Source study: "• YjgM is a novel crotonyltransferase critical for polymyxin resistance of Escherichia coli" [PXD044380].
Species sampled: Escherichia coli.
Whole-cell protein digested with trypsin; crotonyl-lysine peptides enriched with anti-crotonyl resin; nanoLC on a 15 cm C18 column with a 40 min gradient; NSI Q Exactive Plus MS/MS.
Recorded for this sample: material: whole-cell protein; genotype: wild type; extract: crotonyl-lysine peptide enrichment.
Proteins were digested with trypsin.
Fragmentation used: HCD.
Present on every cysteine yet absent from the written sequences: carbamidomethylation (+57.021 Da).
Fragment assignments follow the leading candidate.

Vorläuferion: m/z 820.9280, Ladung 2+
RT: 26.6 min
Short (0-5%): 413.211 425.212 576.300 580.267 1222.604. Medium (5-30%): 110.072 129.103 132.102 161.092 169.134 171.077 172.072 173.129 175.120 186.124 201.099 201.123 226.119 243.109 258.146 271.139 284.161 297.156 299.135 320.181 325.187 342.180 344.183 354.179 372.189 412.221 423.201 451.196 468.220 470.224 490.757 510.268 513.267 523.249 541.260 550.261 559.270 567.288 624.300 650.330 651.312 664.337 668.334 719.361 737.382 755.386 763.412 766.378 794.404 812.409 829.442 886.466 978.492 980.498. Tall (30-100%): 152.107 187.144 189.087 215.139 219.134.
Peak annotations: a2 187.144, y2 219.134, int. TS 189.087, b2 215.139, y3 320.181, b6-H2O 541.260, b7-H2O 737.382, int. TS-CO 161.092, y1 132.102, int. SGAK[+68.0262] 412.221, y2-H2O 201.123, y10 886.466, int. GPAA 297.156, int. PAAGNV 510.268, int. TS-H2O 171.077, b3 344.183, b8 812.409, y9 829.442, int. GAK[+68.0262] 325.187, b8-H2O 794.404, int. GN 172.072, b7 755.386, int. GNVT 372.189, int. AGN 243.109, int. GPA 226.119, b10 980.498, b5-H2O 470.224, b6 559.270, b10++ 490.757, int. AGNV 342.180, int. GNV 271.139, b13 1222.604
Call: TIESGAK[+68.0262]GPAAGNVTSL
Estimated probability: 0.90
PTMs: crotonylation on K7
Elemental formula: C70H117N19O26
Calculated mass: 1639.8417 Da
Error: -0.2 ppm
Bonds covered: 10 of 16
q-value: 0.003
Protein: Cold shock protein CspA (cspA, P0A9Y1)
Location: 54-70
Neutral mass: 1639.841 Da
Peptide ends: one end was not made by the enzyme